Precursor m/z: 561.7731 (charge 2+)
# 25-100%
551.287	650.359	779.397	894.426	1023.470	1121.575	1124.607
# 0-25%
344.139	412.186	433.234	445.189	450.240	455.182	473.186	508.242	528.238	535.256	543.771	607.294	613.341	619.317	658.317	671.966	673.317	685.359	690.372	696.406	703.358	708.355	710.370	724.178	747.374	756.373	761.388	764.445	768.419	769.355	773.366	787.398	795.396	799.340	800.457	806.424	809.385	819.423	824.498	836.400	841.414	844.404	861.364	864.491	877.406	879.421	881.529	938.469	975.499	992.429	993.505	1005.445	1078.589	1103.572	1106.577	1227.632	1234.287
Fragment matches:
b3 344.139
a4 445.189
y3 450.240
b4-18 455.182
b4 473.186
y4 551.287
y5 650.359
y6-18 761.388
y6 779.397
y7-17 877.406
y7 894.426
y8-18 1005.445
y8 1023.470
Top hit: VEDEVTQRF
Probability: 99%
Chemical formula: C48H75N13O18
Calculated monoisotopic mass: 1121.5353 Da
Backbone bonds with an ion: 6 of 8
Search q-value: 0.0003
From protein: Glycerol-3-phosphate acyltransferase 3 (GPAT3, Q53EU6)
Position in protein: 108-116

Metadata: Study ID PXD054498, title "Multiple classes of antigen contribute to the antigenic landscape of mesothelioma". Species sampled: Homo sapiens. Recorded for this sample: material: pleural effusion cells; clinical group: epithelioid malignant pleural mesothelioma; extract: HLA class I peptides (W6/32 immunoprecipitation). No digest: the peptides were measured without adding a protease. The data come from Bruker Daltonics timsTOF series.